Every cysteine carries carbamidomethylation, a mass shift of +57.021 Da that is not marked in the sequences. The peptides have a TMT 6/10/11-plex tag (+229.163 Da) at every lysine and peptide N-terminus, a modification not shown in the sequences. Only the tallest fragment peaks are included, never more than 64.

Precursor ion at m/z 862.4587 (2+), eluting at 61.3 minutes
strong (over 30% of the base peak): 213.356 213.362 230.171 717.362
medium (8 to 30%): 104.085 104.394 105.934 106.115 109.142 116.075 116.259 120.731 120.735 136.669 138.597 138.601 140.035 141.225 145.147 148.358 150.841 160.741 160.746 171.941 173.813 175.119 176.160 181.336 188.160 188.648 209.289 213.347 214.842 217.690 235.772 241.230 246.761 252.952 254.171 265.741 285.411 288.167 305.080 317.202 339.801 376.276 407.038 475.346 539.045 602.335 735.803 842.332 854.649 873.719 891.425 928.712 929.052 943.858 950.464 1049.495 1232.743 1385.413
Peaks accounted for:
230.171,intact tag
717.362,b5+
602.335,b4+
376.276,y1+
1049.495,b9+
891.425,b7+
475.346,y2+
317.202,b1+
Top candidate: SGLDDSSSAAEVK
How sure: probable
Chemical formula: C66[13C]8H124N16[15N]2O28
Theoretical neutral mass: 1722.9042 Da
Precursor mass error: -0.8 ppm
Explained intensity: 22%
Species: Drosophila melanogaster
Measured neutral mass: 1722.903 Da

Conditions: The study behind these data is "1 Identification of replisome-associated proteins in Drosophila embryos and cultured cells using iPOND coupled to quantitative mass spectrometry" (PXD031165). Material from Drosophila melanogaster was analysed. Sample conditions: material: whole embryos; time: 3-5 h after egg laying (post-MZT); extract: iPOND streptavidin pull-down of EdU-labelled nascent chromatin; multiplexed conditions: EdU pulse and thymidine chase replicates. The sample was digested using trypsin. The fragments were produced by HCD.